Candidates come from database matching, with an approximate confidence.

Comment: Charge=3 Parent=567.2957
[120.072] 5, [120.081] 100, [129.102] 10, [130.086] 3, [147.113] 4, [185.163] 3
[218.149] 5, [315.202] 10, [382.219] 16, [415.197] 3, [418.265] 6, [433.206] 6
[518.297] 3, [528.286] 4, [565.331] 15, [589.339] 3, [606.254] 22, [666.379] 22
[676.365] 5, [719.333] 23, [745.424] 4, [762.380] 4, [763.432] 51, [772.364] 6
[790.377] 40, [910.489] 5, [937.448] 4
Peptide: KSSMGDLAFPTFSLAK (firm, 99%)
Molecular formula: C77H122N18O23S
Intensity explained: 90%
Protein match: Arginine--tRNA ligase (argS, Q8DRW2)
Protein's organism: Streptococcus mutans
Precursor neutral mass: 1698.865 Da
Order not shown by the fragments: K1-D6, S13-L14
Peak identities: 147.113 y1 +K, 218.149 y2 +A, 418.265 y4 +SL, 565.331 y5 +F, 666.379 y6 +T, 763.432 y7 +P, 382.219 y7++, 910.489 y8 +F, 606.254 b6, 719.333 b7 +L, 790.377 b8 +A, 937.448 b9 +F, 129.102 y1-H2O, 130.086 y1-NH3, 745.424 y7-H2O, 772.364 b8-H2O, 762.380 a8, 433.206 int(PTFS), 120.081 imm(F)

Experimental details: Species of origin: Streptococcus mutans serotype C. The sample: material: cytoplasmic membrane; medium: Terleckyj defined medium; genotype: sfp deletion. The sample was digested using trypsin. Acquisition was done on Q Exactive HF.